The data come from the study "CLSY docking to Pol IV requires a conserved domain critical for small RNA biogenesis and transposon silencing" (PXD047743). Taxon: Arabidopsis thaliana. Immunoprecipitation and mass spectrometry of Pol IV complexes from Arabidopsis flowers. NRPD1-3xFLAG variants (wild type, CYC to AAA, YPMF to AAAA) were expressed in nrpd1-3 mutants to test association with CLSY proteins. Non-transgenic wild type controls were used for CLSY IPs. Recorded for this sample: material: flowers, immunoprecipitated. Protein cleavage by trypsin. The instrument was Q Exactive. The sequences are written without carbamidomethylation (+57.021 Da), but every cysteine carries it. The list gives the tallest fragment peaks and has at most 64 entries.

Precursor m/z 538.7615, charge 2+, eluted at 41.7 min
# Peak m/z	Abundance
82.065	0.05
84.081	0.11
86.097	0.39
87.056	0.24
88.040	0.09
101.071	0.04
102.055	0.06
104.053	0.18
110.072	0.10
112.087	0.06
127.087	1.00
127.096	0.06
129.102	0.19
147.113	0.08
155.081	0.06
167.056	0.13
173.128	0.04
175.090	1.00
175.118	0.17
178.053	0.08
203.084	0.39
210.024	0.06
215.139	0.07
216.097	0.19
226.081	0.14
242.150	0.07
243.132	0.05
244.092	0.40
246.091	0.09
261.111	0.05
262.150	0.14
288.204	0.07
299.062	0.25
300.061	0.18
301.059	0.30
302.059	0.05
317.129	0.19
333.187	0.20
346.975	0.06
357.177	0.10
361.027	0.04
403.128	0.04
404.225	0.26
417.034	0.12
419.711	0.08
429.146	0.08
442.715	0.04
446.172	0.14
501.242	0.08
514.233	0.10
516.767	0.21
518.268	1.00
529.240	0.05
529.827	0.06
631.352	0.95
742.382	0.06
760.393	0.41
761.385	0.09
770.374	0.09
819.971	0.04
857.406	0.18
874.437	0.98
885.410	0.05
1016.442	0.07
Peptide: AMNEINAASR
Assignment confidence: confident
Mods: none
Monoisotopic mass: 1075.5080 Da
Matched intensity: 66%
Source protein: Hypersensitive-induced response protein 2 (HIR2, Q9CAR7)
Organism: Arabidopsis thaliana
Order not fixed by the main ion series: A1-M2
Labelled peaks: 175.12 (y_1), 262.15 (y_2), 333.19 (y_3), 404.23 (y_4), 518.27 (y_5), 631.35 (y_6), 760.39 (y_7), 874.44 (y_8), 203.08 (b_2), 317.13 (b_3), 446.17 (b_4), 501.24 (y_5-NH3), 742.38 (y_7-H2O), 857.41 (y_8-NH3), 429.15 (b_4-NH3), 175.09 (a_2), 215.14 (internal EI-CO), 216.10 (internal NE-CO), 226.08 (internal NE-H2O), 243.13 (internal EI), 244.09 (internal NE), 246.09 (internal MN), 357.18 (internal NEI), 86.10 (immonium L/I), 87.06 (immonium N), 102.06 (immonium E), 104.05 (immonium M), 112.09 (immonium R-NH3)